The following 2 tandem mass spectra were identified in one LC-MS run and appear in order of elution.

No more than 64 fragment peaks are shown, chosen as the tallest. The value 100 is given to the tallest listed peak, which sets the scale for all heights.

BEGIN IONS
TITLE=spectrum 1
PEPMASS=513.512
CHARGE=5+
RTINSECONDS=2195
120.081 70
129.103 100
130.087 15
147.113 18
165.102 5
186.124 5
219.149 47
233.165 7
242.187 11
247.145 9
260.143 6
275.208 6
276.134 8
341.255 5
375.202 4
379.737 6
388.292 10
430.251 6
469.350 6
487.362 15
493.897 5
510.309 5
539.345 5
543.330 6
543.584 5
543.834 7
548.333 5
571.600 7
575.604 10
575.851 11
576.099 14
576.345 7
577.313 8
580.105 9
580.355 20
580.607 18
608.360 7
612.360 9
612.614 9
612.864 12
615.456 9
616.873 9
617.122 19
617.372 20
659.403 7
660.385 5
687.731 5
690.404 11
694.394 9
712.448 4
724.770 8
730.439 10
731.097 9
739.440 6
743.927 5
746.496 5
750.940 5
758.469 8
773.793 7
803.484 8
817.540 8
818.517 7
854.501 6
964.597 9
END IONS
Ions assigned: [(147.113, "y_1+ +K"), (275.208, "y_2+ +K"), (388.292, "y_3+ +L"), (487.362, "y_4+ +V"), (615.456, "y_5+ +K"), (746.496, "y_6+ +M"), (817.540, "y_7+ +A"), (964.597, "y_8+ +F"), (539.345, "y_9++ +I"), (739.440, "y_13++"), (803.484, "y_15++ +GA"), (730.439, "y_20+++"), (247.145, "b_2+ +VF"), (375.202, "b_3+ +Q"), (758.469, "b_6+ +VRK"), (379.737, "b_6++"), (543.834, "b_10++"), (743.927, "b_14++"), (129.103, "y_1-H2O+"), (130.087, "y_1-NH3+"), (469.350, "y_4-H2O+"), (612.360, "b_5-H2O+"), (219.149, "a_2+"), (341.255, "int(KVL)"), (430.251, "int(AMKV)"), (120.081, "F immonium")]
Plausible peptides:
#1 VFQVRKVTGANTGKIFAMKVLKK [0.99]
PTMs: none
From protein: Ribosomal protein S6 kinase beta-1 (RPS6KB1, P23443)
Residues the ladder does not order: V1-F2, V4-K6, V7-T8, G9-A10, N11-K14

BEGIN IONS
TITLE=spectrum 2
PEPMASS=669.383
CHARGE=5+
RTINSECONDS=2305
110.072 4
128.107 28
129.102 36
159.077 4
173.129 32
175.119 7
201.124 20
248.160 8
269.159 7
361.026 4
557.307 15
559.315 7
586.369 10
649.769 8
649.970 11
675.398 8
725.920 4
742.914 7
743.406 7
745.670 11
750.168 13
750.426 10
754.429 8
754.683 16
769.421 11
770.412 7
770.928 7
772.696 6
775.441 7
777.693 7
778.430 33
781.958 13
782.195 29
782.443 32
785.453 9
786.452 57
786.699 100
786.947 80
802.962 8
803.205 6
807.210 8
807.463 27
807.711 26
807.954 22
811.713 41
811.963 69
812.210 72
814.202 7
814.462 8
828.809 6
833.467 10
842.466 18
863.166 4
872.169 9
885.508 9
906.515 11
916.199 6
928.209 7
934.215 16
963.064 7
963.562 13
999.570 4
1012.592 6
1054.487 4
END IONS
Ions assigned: [(248.160, "y_2+ +TK"), (557.307, "y_5+ +TAH"), (742.914, "y_13++"), (778.430, "y_14++ +A"), (906.515, "y_16++ +KK"), (963.064, "y_17++ +L"), (1012.592, "y_18++ +V"), (675.398, "y_18+++"), (785.453, "y_21+++ +AMK"), (872.169, "y_23+++ +IF"), (201.124, "b_2+ +VT"), (842.466, "b_9+"), (129.102, "y_1-H2O+"), (769.421, "y_14-H2O++"), (833.467, "y_15-H2O++"), (173.129, "a_2+"), (110.072, "H immonium"), (963.562, "y_17++ isotope")]
Plausible peptides:
#1 VTGANTGKIFAMKVLKKAMIVRNAKDTAHTK [0.90]
PTMs: none
From protein: Ribosomal protein S6 kinase beta-1 (RPS6KB1, P23443)
Residues the ladder does not order: V1-T2, G3-K8, A11-K13, M19-D26, T27-H29, T30-K31

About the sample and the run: The sample derives from Homo sapiens. Digestion enzyme: trypsin. The method of fragmentation was HCD.